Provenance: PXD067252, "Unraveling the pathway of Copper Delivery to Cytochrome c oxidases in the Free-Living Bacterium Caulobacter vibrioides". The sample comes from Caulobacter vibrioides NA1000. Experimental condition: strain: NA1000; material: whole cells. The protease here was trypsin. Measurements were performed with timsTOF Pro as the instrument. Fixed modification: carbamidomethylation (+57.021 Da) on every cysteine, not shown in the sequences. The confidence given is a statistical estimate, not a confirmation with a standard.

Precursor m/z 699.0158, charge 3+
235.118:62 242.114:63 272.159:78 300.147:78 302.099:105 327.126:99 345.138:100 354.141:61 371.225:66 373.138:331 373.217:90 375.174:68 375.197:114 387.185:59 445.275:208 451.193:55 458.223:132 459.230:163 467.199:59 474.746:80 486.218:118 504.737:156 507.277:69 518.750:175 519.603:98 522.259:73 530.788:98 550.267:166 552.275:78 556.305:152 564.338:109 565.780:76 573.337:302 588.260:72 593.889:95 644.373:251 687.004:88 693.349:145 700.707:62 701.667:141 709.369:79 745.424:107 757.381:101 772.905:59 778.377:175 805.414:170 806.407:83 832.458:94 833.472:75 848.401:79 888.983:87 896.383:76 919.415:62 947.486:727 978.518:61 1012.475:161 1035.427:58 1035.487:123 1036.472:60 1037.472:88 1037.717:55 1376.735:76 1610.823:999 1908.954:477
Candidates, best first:
  ADDAIPHTDVLN[+0.9840]STAQGQLK (99%)
Modifications: deamidation on N12 | Matched intensity: 47% | Species: Caulobacter vibrioides | Neutral mass: 2094.026 Da | Stretches of unproven order: A1-D2, P6-V10, G17-K20
Ion assignments: [(445.28, "y4+"), (573.34, "y5+"), (644.37, "y6+"), (745.42, "y7+"), (373.22, "y7++"), (832.46, "y8+"), (947.49, "y9+"), (530.79, "y10++"), (805.41, "y15++"), (1908.95, "y18+"), (302.10, "b3+"), (373.14, "b4+"), (486.22, "b5+"), (1035.49, "b10+"), (371.23, "y3-NH3+"), (556.31, "y5-NH3+"), (565.78, "b11-H2O++"), (458.22, "a5+"), (693.35, "precursor-NH3+++"), (235.12, "internal PH"), (354.14, "internal HTD"), (451.19, "internal PHTD"), (550.27, "internal PHTDV")]